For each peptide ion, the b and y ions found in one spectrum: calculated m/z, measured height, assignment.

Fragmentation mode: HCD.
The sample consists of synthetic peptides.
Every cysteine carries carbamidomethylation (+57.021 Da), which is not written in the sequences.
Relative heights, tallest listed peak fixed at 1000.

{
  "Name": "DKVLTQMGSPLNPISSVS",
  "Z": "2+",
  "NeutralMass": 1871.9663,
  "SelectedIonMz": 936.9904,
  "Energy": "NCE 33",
  "ms2": [[205.118, 261, "y2"], [244.129, 217, "b2"], [292.150, 29, "y3"], [343.198, 333, "b3"], [379.182, 145, "y4"], [456.282, 565, "b4"], [480.745, 29, "b9 2+"], [557.329, 203, "b5"], [585.813, 43, "b11 2+"], [589.319, 609, "y6"], [642.834, 362, "b12 2+"], [685.388, 217, "b6"], [691.361, 478, "b13 2+"], [703.362, 130, "y7"], [747.903, 72, "b14 2+"], [791.419, 58, "b15 2+"], [816.428, 304, "b7"], [873.450, 159, "b8"], [884.469, 29, "b17 2+"], [913.499, 145, "y9"], [960.482, 696, "b9"], [1000.531, 29, "y10"], [1057.552, 72, "y11"], [1170.619, 348, "b11"], [1284.662, 1000, "b12"]]
}

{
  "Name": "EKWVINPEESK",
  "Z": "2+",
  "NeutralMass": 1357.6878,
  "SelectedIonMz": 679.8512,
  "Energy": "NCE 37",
  "ms2": [[147.113, 80, "y1"], [234.145, 230, "y2"], [363.187, 180, "y3"], [444.224, 340, "b3"], [492.230, 70, "y4"], [543.293, 70, "b4"], [589.283, 1000, "y5"], [615.330, 10, "y10 2+"], [656.377, 20, "b5"], [703.326, 320, "y6"], [816.410, 270, "y7"], [915.478, 200, "y8"], [1101.557, 150, "y9"]]
}

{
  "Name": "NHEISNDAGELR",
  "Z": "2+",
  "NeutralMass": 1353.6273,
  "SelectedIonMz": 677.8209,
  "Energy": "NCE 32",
  "ms2": [[175.119, 210, "y1"], [252.109, 1000, "b2"], [288.203, 280, "y2"], [381.152, 600, "b3"], [417.246, 20, "y3"], [474.267, 30, "y4"], [494.236, 130, "b4"], [545.304, 490, "y5"], [620.799, 300, "y11 2+"], [774.374, 160, "y7"], [810.338, 50, "b7"], [861.406, 890, "y8"], [974.490, 910, "y9"], [1103.533, 980, "y10"]]
}

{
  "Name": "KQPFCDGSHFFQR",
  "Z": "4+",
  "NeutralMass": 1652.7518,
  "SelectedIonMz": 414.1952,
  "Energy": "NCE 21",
  "ms2": [[175.119, 40, "y1"], [251.145, 20, "b4 2+"], [257.161, 50, "b2"], [303.178, 20, "y2"], [331.160, 30, "b5 2+"], [331.823, 20, "y8 3+"], [354.214, 160, "b3"], [367.690, 100, "y5 2+"], [385.166, 100, "y9 3+"], [411.206, 50, "y6 2+"], [439.717, 390, "y7 2+"], [450.246, 90, "y3"], [466.540, 240, "y11 3+"], [497.230, 1000, "y8 2+"], [501.282, 210, "b4"], [577.246, 530, "y9 2+"], [597.314, 120, "y4"], [650.780, 30, "y10 2+"], [734.373, 30, "y5"]]
}

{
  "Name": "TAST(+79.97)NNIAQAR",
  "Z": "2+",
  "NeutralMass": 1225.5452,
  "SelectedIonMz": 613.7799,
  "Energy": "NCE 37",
  "ms2": [[173.092, 420, "b2"], [175.119, 340, "y1"], [246.156, 180, "y2"], [260.124, 70, "b3"], [374.215, 250, "y3"], [445.252, 1000, "y4"], [558.336, 420, "y5"], [672.379, 410, "y6"], [786.422, 310, "y7"]]
}

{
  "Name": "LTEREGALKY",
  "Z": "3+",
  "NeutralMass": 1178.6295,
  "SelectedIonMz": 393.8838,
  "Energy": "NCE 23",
  "ms2": [[182.081, 50, "y1"], [215.139, 80, "b2"], [310.176, 50, "y2"], [418.735, 30, "y7 2+"], [423.260, 10, "y3"], [483.256, 470, "y8 2+"], [533.780, 1000, "y9 2+"], [757.384, 80, "b7"]]
}